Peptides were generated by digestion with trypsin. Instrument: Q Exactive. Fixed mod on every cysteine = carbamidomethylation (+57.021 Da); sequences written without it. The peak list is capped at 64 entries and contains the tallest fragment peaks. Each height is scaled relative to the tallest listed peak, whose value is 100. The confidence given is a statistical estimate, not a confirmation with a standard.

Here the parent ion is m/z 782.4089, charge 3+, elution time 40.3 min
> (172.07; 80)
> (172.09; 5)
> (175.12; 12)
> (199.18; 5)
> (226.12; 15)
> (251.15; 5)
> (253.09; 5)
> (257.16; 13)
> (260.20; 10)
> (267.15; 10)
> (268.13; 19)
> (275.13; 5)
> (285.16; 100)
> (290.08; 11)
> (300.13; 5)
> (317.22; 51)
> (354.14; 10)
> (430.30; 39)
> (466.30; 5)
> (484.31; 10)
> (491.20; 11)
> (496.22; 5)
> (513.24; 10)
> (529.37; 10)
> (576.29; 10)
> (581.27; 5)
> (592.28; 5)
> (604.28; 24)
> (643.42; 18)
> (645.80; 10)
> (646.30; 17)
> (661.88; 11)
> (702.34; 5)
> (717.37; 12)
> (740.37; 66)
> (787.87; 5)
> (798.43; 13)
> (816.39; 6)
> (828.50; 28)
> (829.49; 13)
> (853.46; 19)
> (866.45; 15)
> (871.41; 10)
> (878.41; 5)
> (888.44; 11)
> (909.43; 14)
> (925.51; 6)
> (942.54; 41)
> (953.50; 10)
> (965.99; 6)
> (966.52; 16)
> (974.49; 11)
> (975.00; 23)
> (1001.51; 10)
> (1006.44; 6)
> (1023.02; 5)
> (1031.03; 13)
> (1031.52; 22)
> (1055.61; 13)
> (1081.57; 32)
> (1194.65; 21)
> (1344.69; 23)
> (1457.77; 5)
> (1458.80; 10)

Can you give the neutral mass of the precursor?
Subtract 1.00728 from the m/z and multiply the result by 3: 2344.205 Da.

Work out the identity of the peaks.
y2 at 260.20 | y3 at 317.22 | y4 at 430.30 | y5 at 529.37 | y6 at 643.42 | y8 at 828.50 | y9 at 942.54 | y10 at 1055.61 | y12 at 1344.69 | y13 at 1457.77 | y15^2 at 866.45 | y17^2 at 974.49 | y18^2 at 1031.03 | b2 at 172.07 | b3 at 285.16 | b8 at 888.44 | b9 at 1001.51 | b10^2 at 581.27 | b11^2 at 645.80 | b12^2 at 702.34 | b14^2 at 787.87 | y9-17 at 925.51 | b3-18 at 267.15 | b3-17 at 268.13 | b8-17 at 871.41 | a3 at 257.16 | int HI at 251.15 | int DH at 253.09 | int HH at 275.13 | int CE at 290.08 | int NGQ at 300.13 | int TDH at 354.14 | int TDHH at 491.20 | y17^2 iso1 at 975.00

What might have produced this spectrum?
NGLLTDHHICEINGQNVIGLK
How sure: firm, 99%

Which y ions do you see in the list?
y2, y3, y4, y5, y6, y8, y9, y10, y12, y13, y15, y17 and y18.

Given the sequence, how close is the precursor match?
By calculation the m/z is 782.4059, which means an error of +3.9 ppm.

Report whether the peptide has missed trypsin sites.
There are none.